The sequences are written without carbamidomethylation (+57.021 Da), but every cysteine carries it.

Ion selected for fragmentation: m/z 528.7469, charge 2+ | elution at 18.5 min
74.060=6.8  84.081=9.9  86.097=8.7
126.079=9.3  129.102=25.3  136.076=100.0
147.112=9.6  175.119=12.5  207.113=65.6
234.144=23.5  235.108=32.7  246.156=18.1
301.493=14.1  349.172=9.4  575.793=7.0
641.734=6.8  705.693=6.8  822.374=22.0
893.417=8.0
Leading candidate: YASSGEIN[+0.9840]SK
Posterior probability: 98%
Calculated mass: 1055.4771 Da; Mass error: +2.0 ppm; Precursor neutral mass: 1055.479 Da
Fragment matches: 136.076 is immonium Y; 207.113 is a2; 235.108 is b2; 129.102 is y1-H2O; 234.144 is y2; 822.374 is y8; 84.081 is immonium K-NH3; 147.112 is y1; 349.172 is y3; 86.097 is immonium L/I; 893.417 is y9

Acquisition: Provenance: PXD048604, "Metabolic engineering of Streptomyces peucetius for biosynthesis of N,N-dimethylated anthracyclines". Source organism: Streptomyces peucetius subsp. caesius. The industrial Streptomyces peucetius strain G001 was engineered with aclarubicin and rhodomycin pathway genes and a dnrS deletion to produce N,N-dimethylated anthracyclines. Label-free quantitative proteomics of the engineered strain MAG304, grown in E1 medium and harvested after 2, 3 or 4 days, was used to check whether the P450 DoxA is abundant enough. Proteins were subjected to digestion with trypsin. Mass spectrometer Q Exactive HF, fragmentation HCD.